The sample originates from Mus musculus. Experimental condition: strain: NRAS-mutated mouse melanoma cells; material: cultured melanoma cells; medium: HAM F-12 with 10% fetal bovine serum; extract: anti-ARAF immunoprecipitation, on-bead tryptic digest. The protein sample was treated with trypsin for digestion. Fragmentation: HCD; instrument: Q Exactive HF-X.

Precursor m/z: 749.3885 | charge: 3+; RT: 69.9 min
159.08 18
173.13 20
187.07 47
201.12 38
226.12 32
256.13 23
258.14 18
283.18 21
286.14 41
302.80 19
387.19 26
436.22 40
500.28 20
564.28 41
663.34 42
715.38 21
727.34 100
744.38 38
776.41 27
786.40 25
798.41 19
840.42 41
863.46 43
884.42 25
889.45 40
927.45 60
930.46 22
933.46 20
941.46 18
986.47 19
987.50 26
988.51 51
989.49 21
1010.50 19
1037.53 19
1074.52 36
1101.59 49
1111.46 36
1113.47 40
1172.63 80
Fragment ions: 159.08 (int. TG); 201.12 (y2-NH3); 256.13 (b3-H2O); 436.22 (y4); 500.28 (y5-CH4SO); 564.28 (y5); 663.34 (y6-CH4SO); 727.34 (y6); 840.42 (y7); 863.46 (y8-CH4SO); 927.45 (y8); 930.46 (y17^2); 988.51 (b10); 1037.53 (y19^2); 1074.52 (y9); 1101.59 (b11); 1172.63 (b12)
Best candidate: ATTLAERSTGLAFSLYQAM[Oxidation]AK, 0.99
Mods: oxidation on M19 | Theoretical neutral mass: 2245.1413 Da | Matched intensity: 54% | Bond coverage: 10 of 20 | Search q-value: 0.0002 | Source protein: Serpin H1 (Serpinh1, P19324) | Precursor neutral mass: 2245.144 Da